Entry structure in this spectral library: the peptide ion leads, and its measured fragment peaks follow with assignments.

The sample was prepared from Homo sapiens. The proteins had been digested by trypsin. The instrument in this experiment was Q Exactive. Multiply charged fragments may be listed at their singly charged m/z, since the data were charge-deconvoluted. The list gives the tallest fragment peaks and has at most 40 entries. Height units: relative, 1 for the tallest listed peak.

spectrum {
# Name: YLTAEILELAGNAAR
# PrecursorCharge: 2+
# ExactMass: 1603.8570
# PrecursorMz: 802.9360
ProductMz,Abund,Annotation
145.0961,0.021,internal TA-CO
173.0915,0.089,internal TA
175.1178,0.047,y1
215.1378,0.055,internal LT
243.1320,0.020,internal EI
246.1556,0.025,y2
249.1584,0.352,a2
277.1530,0.243,b2
284.1230,0.022,internal TAE-H2O
302.1333,0.175,internal TAE
317.1920,0.020,y3
360.1905,0.117,b3-H2O
369.2216,0.046,
378.2010,0.104,b3
397.2055,0.041,
406.1953,0.018,
415.2166,0.108,internal LTAE
431.2307,0.106,y4
449.2339,0.021,b4
465.2004,0.036,
471.2288,0.019,y5-NH3
488.2547,0.328,y5
510.2919,0.024,
528.3011,0.024,
533.2620,0.043,
550.2844,0.043,a5
559.2921,0.357,y6
560.2734,0.127,b5-H2O
578.2796,0.172,b5
646.3504,0.023,
663.3638,0.021,a6
672.3728,0.472,y7
691.3641,0.090,b6
914.5005,1.000,y9
1027.5844,0.518,y10
1138.6167,0.022,y11-H2O
1139.5994,0.018,y11-NH3
1156.6261,0.398,y11
1227.6595,0.346,y12
1328.7076,0.526,y13
}
Estimated confidence: near certain, 99%

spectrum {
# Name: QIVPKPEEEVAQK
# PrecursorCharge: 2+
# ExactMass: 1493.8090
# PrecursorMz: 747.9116
ProductMz,Abund,Annotation
152.9040,0.029,
178.3034,0.033,
193.7008,0.035,
196.1429,0.049,
197.1273,0.068,internal VP
214.1535,0.242,a2
224.1369,0.040,b2-H2O
226.1541,0.191,internal PK
242.1483,0.351,b2
251.0879,0.035,
257.1558,0.043,
275.1696,0.048,y2
275.2361,0.041,
289.7352,0.043,
323.2084,0.082,b3-H2O
341.2171,0.189,b3
346.2068,0.069,y3
402.0787,0.065,
473.2438,0.041,
577.8026,0.217,y10 2+
598.3084,0.080,
627.3361,0.090,y11 2+
643.0399,0.047,
703.3472,0.050,
706.3098,0.047,
738.8981,0.445,prec-H2O 2+
809.4008,0.072,
832.3968,0.067,y7
929.4553,0.505,y8
1066.4176,0.061,
1154.5992,1.000,y10
1494.8177,0.802,
}
Estimated confidence: near certain, 99%

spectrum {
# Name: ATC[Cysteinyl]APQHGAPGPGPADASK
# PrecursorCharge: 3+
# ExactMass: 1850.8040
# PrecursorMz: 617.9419
ProductMz,Abund,Annotation
145.0968,0.220,a2
147.1117,0.025,y1
155.0810,0.052,b2-H2O
165.1659,0.017,
173.0906,0.169,b2
175.1179,0.040,
209.0643,0.017,
224.1021,0.034,
226.1187,0.024,internal PQ
228.3922,0.019,
234.2439,0.021,
266.1249,0.034,internal QH
274.0859,0.028,
292.1289,0.023,
294.6497,0.040,y6 2+
305.1805,0.051,y3
395.1034,0.041,b3
420.2056,0.035,y4
491.2341,0.108,internal PQHGA
503.7016,0.026,
559.2117,0.044,
562.2669,0.036,
588.2999,0.043,y6
592.2737,0.049,
645.3137,0.170,y7
729.3545,0.203,y16 2+
742.3696,0.397,y8
743.3942,0.031,
784.2856,0.210,
799.3940,0.177,y9
831.3597,0.029,y17-H2O 2+
885.3406,0.042,b8
896.4453,1.000,y10
956.3665,0.180,b9
1024.5068,0.104,y12
1161.5623,0.166,y13
1208.1449,0.028,
1386.6648,0.597,y15
1458.7229,0.123,
1679.7192,0.591,y17
}
Estimated confidence: very likely, 90%

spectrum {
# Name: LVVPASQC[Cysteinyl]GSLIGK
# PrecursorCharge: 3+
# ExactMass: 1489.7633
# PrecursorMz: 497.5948
ProductMz,Abund,Annotation
141.1002,0.055,internal PA-CO
147.1109,0.177,y1
159.0740,0.039,internal AS
159.1109,0.050,y3 2+
169.0953,0.048,internal PA
175.1173,0.064,
185.1629,0.485,a2
197.1264,0.049,internal VP
199.1062,0.054,
199.1795,0.048,
204.1325,0.231,y2
213.0870,0.041,
213.1588,0.369,b2
217.5889,0.036,
218.1480,0.039,
226.1174,0.053,
227.1714,0.031,
233.1624,0.061,
238.1189,0.035,
306.1405,0.057,
413.2231,0.056,
440.1731,0.041,
444.2530,0.073,
488.2639,0.060,
488.7718,0.062,
548.9813,0.051,
565.3352,0.059,
574.3542,0.059,y6
575.2940,0.178,
639.8107,0.095,y12 2+
650.3530,0.069,
688.3760,0.062,
770.3433,0.078,
796.3647,0.072,y7
1011.4528,0.161,y9
1082.4840,0.067,y10
1179.5413,1.000,y11
1206.2173,0.057,
1329.1393,0.058,
1401.5017,0.054,
}
Estimated confidence: very likely, 90%

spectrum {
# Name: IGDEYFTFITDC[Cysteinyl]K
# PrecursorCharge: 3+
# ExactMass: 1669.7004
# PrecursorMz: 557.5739
ProductMz,Abund,Annotation
147.1122,0.051,y1
166.0857,0.100,
170.0591,0.109,
173.0547,0.067,internal GD
187.1428,0.043,
201.1233,0.042,
217.0809,0.045,internal TD
221.1280,0.167,internal FT-CO
231.1139,0.042,internal FT-H2O
233.1640,0.156,internal FI-CO
245.0757,0.055,internal DE
249.1230,0.138,internal FT
261.1593,0.061,internal FI
267.1309,0.041,
286.1390,0.116,b3
293.1106,0.051,internal EY
302.0974,0.160,internal GDE
351.1138,0.039,y2-H2O
369.1248,0.805,y2
369.1711,0.055,
394.1708,0.041,
404.6790,0.049,
408.1378,0.047,internal DEY
415.1812,0.103,b4
419.1593,0.037,
439.0965,0.043,internal TDC[Cysteinyl]
465.1626,0.152,internal GDEY
484.1520,0.226,y3
533.2271,0.043,
550.2472,0.039,a5
578.2466,0.187,b5
585.1989,1.000,y4
680.2859,0.109,
698.2817,0.833,y5
808.3499,0.060,b7-H2O
811.5453,0.054,
826.3572,0.050,b7
845.3527,0.550,y6
946.3970,0.218,y7
991.0283,0.042,
}
Estimated confidence: very likely, 90%